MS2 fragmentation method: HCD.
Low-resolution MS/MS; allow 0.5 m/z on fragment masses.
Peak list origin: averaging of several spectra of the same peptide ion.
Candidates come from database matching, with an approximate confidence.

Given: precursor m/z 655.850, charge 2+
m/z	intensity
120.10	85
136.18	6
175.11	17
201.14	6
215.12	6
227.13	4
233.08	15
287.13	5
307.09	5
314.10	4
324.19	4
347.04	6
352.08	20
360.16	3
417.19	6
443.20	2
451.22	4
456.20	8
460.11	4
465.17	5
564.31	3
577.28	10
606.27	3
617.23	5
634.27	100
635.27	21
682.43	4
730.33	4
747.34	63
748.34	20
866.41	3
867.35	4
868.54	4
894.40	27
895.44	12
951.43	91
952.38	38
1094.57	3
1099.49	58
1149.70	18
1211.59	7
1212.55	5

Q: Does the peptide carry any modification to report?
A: Yes: carbamidomethylation on C9.

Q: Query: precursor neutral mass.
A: Using (m/z − 1.00728) × 2, the mass is 1309.685 Da.

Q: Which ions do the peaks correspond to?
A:
120.10  immonium F
175.11  y1
360.16  b3
417.19  b4
564.31  b5
577.28  y4
606.27  y10^2
617.23  y5-17
634.27  y5
635.27  y5 isotope
730.33  y6-17
747.34  y6
748.34  y6 isotope
894.40  y7
895.44  y7 isotope
951.43  y8
952.38  y8 isotope
1211.59  y10
1212.55  y10 isotope

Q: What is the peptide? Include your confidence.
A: VLFGFLGEC(+57.02)LR (almost certain, 99%)